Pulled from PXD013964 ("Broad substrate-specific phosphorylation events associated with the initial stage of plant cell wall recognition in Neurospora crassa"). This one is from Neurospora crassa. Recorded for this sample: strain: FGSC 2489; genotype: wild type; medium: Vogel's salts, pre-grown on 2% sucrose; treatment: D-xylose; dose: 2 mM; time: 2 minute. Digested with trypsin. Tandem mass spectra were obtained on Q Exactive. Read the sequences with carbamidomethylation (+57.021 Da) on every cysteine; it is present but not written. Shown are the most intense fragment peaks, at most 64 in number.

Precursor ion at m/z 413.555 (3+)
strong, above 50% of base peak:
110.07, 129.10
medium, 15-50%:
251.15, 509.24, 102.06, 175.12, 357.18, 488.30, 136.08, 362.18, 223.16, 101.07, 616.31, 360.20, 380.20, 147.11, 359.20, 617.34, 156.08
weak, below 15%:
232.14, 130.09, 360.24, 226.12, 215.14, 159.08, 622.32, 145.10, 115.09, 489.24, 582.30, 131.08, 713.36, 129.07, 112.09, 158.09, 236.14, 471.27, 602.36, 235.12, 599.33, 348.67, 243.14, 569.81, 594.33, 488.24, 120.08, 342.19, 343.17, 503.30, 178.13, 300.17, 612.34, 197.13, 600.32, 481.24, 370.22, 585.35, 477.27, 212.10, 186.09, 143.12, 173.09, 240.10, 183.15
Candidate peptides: {"HLEELEQGRK": "firm"}
Modified residues: none; Elemental formula: C52H87N17O18; Monoisotopic mass: 1237.6415 Da; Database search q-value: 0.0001; Taxon: Neurospora crassa; Order not fixed by the main ion series: H1-L2, E6-Q7, G8-R9
Labelled peaks: y1 +K at 147.11, y3 +GR at 360.24, y5 +EQ at 617.34, b2 +HL at 251.15, b3 +E at 380.20, b4 +E at 509.24, b5 +L at 622.32, y1-H2O at 129.10, y1-NH3 at 130.09, y4-NH3 at 471.27, y4-NH3^2 at 236.14, y5-H2O at 599.33, y5-NH3 at 600.32, y5-H2O^2 at 300.17, b3-H2O at 362.18, a2 at 223.16, a4 at 481.24, a5 at 594.33, int QG-CO at 158.09, int QG at 186.09, int LE-CO at 215.14, int LE at 243.14, imm Q at 101.07, imm E at 102.06, imm H at 110.07, imm R-NH3 at 112.09